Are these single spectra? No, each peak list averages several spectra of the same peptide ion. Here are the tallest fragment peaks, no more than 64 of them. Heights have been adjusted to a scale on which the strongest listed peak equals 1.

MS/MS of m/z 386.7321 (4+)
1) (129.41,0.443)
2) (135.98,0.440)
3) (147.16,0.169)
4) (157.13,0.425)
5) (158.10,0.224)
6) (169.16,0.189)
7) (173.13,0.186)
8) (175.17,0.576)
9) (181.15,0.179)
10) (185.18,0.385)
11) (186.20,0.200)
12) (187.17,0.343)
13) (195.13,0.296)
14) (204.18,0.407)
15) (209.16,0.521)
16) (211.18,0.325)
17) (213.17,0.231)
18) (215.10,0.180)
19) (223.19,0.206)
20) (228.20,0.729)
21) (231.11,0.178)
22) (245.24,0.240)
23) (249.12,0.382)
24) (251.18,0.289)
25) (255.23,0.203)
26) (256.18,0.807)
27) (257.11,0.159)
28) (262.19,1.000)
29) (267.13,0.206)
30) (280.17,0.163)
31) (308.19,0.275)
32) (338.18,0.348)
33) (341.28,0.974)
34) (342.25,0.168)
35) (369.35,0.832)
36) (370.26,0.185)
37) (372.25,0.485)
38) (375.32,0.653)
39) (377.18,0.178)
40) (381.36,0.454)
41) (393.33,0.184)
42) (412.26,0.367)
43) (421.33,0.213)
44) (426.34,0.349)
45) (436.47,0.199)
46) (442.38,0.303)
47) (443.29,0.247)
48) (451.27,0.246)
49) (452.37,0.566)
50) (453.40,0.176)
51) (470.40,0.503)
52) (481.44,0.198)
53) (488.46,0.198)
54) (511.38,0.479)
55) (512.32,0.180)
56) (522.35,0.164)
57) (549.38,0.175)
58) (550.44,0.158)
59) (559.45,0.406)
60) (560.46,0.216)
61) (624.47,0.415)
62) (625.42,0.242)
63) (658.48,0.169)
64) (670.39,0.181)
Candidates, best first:
* RVLTLAEHLVAHGK (99%)
Modifications: none
Elemental formula: C69H118N22O18
Share of listed intensity explained: 33%
Bonds covered: 11 of 13
Interpreted peaks:
| m/z | ion |
|---|---|
| 147.16 | y1 |
| 185.18 | b3++ |
| 204.18 | y2 |
| 228.20 | a2 |
| 256.18 | b2 |
| 341.28 | y3 |
| 369.35 | b3 |
| 370.26 | b3 iso1 |
| 381.36 | y7++ |
| 412.26 | y4 |
| 470.40 | b4 |
| 481.44 | y9++ |
| 511.38 | y5 |
| 512.32 | y5 iso1 |
| 624.47 | y6 |

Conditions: The sample was obtained from Zea mays. The spectra were recorded with HCD fragmentation. Fragment tolerance: 0.5 m/z.